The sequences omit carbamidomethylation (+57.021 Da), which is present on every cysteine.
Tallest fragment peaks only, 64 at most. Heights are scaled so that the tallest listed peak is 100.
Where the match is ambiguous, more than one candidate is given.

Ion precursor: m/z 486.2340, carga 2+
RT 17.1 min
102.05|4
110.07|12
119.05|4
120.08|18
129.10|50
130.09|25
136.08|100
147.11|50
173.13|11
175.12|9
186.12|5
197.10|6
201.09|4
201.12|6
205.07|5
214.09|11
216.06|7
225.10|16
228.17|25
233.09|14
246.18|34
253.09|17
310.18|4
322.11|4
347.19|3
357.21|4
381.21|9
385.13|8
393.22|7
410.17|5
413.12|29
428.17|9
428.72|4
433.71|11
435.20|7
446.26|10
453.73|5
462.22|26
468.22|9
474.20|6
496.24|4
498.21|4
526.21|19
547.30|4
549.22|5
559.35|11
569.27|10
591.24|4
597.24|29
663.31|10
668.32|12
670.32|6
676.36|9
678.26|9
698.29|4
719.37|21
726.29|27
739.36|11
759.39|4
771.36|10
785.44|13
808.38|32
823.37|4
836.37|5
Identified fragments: y1+ +K 147.11; y2+ +V 246.18; y4+ +AE 446.26; y5+ +I 559.35; y6+ +C 719.37; y7++ +H 428.72; b2+ +[Formyl]-SH 253.09; b3+ +C 413.12; b4+ +I 526.21; b5+ +A 597.24; b6+ +E 726.29; y1-H2O+ 129.10; y1-NH3+ 130.09; y2-H2O+ 228.17; y3-H2O+ 357.21; a2+ 225.10; a3+ 385.13; a4+ 498.21; a6+ 698.29; internal CIAE 474.20; Imm-E 102.05; Imm-H 110.07
Putative peptide: [Formyl]-SHCIAEVK
Reliability: probable
Mods: formylation on the N-terminus; Formula: C40H66N12O14S; Precursor error: -0.8 ppm; Matched intensity: 48%; Bonds covered: 7 of 7; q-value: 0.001; Protein: Albumin (ALB, P35747); Neutral mass: 970.453 Da; Stretches of unproven order: none

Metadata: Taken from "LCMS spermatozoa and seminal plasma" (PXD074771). Taxonomy: Equus caballus. Sample conditions: material: spermatozoa (semen pellet). The digest was prepared with trypsin. Measured on Q Exactive HF (HCD).